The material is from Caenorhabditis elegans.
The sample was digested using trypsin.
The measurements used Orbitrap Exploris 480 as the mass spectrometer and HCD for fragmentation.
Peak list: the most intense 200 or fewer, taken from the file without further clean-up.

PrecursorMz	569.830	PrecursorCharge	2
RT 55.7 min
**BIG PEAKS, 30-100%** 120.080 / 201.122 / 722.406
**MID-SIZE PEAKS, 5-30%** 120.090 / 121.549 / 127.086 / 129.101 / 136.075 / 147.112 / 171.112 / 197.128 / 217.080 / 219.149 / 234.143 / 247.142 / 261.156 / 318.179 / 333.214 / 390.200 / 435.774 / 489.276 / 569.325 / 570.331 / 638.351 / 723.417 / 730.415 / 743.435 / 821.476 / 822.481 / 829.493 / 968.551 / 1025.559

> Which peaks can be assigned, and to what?
120.080: imm. F, 129.101: y1-H2O, 147.112: y1, 171.112: b2, 219.149: int. FV-CO, 234.143: y2, 247.142: int. FV, 318.179: b3, 333.214: y3, 390.200: int. FIE, 722.406: y6, 821.476: y7, 822.481: y7 isotope, 968.551: y8, 1025.559: y9

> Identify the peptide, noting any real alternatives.
LGFVFIEVSK (0.99)

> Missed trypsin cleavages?
None present.